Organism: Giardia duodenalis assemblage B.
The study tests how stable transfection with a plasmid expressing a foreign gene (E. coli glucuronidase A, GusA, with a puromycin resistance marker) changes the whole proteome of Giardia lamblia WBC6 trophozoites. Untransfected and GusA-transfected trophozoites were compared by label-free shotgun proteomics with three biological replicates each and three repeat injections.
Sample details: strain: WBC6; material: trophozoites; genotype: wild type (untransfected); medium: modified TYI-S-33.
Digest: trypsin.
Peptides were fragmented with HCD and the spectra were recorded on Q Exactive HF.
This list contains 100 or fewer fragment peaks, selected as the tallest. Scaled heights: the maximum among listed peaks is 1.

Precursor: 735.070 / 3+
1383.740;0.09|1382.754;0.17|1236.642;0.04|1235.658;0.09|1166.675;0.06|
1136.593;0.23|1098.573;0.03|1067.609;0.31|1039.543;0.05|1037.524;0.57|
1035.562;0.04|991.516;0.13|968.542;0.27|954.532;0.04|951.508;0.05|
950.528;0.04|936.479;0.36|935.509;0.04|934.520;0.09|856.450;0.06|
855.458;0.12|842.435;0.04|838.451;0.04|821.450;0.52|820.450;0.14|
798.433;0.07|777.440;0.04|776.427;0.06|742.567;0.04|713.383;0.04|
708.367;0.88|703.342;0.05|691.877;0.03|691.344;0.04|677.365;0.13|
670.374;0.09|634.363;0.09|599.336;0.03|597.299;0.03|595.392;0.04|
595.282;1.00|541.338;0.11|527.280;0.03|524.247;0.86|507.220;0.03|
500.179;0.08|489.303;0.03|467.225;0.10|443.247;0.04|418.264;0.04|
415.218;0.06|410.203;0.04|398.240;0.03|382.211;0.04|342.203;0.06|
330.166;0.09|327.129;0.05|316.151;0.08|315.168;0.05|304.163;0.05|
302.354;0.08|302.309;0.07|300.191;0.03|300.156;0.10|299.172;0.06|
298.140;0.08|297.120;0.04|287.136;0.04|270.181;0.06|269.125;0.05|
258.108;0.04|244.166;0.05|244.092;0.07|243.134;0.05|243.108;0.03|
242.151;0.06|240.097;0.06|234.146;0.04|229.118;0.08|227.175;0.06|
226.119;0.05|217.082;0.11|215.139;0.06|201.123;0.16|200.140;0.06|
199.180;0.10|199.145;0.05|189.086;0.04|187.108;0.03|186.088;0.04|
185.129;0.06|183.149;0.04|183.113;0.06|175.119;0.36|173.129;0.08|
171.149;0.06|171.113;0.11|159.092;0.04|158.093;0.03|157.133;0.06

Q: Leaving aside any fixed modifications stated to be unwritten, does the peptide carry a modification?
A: No modifications to list.

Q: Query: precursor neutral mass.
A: 2202.188 Da, from (m/z − 1.00728) × 3.

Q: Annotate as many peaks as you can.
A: 595.282 y5, 708.367 y6, 524.247 y4, 1037.524 y9, 821.450 y7, 175.119 y1, 936.479 y8, 1067.609 b10, 968.542 b9, 1136.593 y10, 1382.754 b13, 201.123 internal VT, 855.458 b8, 171.113 internal GL, 541.338 b5, 217.082 internal TD, 467.225 y3, 199.180 internal LL-CO, 634.363 b12++, 330.166 internal TDI, 670.374 b6, 1235.658 y11, 298.140 internal VTD-H2O, 316.151 internal VTD, 173.129 internal VT-CO, 229.118 internal DL, 798.433 b7, 215.139 internal LE-CO, 1166.675 b11, 171.149 internal VV-CO, 342.203 internal DLL, 183.113 b2-NH3, 185.129 internal IA, 200.140 b2, 270.181 internal GLV, 227.175 internal LL, 299.172 internal QGL, 157.133 internal IA-CO, 415.218 internal VVTD, 240.097 internal EQ-H2O, 242.151 internal IAG, 199.145 internal VV, 315.168 b3, 304.163 y2, 243.134 internal LE, 951.508 b9-NH3, 186.088 internal QG, 258.108 internal EQ, 287.136 y2-NH3, 189.086 internal TD-CO, 691.344 y6-NH3, 950.528 b18++, 443.247 internal TDII, 691.877 b13++, 398.240 internal QGLV, 507.220 y4-NH3, 300.191 internal VVT, 158.093 y1-NH3

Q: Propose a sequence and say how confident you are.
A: AKDLLEQGLVVTDIIAGYER
Chance of being right: 99%

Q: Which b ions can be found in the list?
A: b2, b3, b5, b6, b7, b8, b9, b10, b11, b12, b13 and b18.